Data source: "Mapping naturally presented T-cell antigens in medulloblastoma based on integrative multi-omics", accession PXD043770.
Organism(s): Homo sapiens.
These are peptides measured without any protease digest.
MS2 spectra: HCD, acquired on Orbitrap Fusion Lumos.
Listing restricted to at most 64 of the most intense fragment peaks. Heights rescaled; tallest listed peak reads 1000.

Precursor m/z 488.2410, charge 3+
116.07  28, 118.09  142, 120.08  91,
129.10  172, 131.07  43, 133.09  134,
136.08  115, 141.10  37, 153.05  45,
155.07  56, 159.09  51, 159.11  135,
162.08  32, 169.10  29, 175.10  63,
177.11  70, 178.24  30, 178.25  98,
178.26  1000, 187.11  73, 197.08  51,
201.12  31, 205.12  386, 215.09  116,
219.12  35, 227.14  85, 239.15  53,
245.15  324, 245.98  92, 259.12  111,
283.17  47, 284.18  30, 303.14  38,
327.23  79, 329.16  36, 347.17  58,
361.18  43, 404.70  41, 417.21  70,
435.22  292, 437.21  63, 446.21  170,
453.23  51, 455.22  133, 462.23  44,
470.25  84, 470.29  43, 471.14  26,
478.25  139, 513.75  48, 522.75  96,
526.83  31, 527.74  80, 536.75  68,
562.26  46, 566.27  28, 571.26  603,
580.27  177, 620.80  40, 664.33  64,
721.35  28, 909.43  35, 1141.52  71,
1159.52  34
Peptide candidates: {"RSPHWGSTYSVSV": "very high"}
Error: +0.7 ppm | Bonds covered: 9 of 12 | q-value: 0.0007 | Protein: Prostaglandin-H2 D-isomerase (PTGDS, P41222) | Precursor neutral mass: 1461.701 Da | Order not shown by the fragments: R1-H4
Peak annotations:
118.09  y1 +V
205.12  y2 +S
478.25  b4
664.33  b5 +W
721.35  b6 +G
361.18  b6^2
404.70  b7^2 +S
909.43  b8 +T
455.22  b8^2
536.75  b9^2 +Y
1159.52  b10 +S
580.27  b10^2
187.11  y2-18
446.21  b8-18^2
527.74  b9-18^2
1141.52  b10-18
571.26  b10-18^2
620.80  b11-18^2
136.08  immonium Y
159.09  immonium W